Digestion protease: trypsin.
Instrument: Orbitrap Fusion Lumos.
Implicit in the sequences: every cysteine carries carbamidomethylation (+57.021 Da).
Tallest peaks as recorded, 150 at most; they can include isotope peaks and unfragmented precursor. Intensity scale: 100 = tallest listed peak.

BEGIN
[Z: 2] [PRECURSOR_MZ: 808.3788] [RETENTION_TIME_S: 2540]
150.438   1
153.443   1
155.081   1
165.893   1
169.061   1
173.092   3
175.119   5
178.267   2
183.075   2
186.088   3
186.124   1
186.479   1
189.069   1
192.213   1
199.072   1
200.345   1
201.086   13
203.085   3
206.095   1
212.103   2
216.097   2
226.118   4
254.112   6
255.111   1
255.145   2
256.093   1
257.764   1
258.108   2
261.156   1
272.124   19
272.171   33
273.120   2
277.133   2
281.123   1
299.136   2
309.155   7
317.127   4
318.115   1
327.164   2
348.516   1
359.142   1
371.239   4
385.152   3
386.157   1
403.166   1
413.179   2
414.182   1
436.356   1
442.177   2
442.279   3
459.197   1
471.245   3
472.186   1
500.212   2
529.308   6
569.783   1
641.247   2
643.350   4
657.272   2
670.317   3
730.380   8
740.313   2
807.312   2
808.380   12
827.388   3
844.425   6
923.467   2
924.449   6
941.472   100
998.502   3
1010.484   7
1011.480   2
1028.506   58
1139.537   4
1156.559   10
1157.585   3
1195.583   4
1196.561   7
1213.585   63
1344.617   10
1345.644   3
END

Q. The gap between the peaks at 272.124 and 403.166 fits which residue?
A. A residue mass of 131.040, that of methionine (M), matches the observed gap of 131.042.

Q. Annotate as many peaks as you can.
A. 175.119 -> y1 | 272.171 -> y2 | 371.239 -> y3 | 442.279 -> y4 | 529.308 -> y5 | 643.350 -> y6 | 730.380 -> y7 | 844.425 -> y8 | 941.472 -> y9 | 471.245 -> y9++ | 1028.506 -> y10 | 1156.559 -> y11 | 1213.585 -> y12 | 1344.617 -> y13 | 201.086 -> b2 | 272.124 -> b3 | 403.166 -> b4 | 255.145 -> y2-NH3 | 827.388 -> y8-NH3 | 923.467 -> y9-H2O | 924.449 -> y9-NH3 | 1010.484 -> y10-H2O | 1139.537 -> y11-NH3 | 569.783 -> y11-H2O++ | 1195.583 -> y12-H2O | 1196.561 -> y12-NH3 | 183.075 -> b2-H2O | 254.112 -> b3-H2O | 385.152 -> b4-H2O | 442.177 -> b5-H2O | 657.272 -> b7-H2O | 173.092 -> a2 | 808.380 -> p++ | 186.088 -> int GQ | 189.069 -> int MG | 203.085 -> int AM | 212.103 -> int PN | 216.097 -> int QS | 273.120 -> int GQS | 281.123 -> int SPN-H2O | 299.136 -> int SPN | 317.127 -> int MGQ | 413.179 -> int PNSN | 500.212 -> int PNSNS | 386.157 -> b4-H2O isotope | 414.182 -> int PNSN isotope | 1011.480 -> y10-H2O isotope

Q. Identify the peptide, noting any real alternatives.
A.
* EAAMGQSPNSNSAVPR 99%

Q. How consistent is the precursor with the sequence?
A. Calculation gives m/z 808.3783, hence an error of +0.6 ppm.

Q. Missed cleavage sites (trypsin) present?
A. There are none.

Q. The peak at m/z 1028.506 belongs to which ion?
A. The m/z 1028.506 peak is y10, meaning the last 10 residues (SPNSNSAVPR), charge 1+.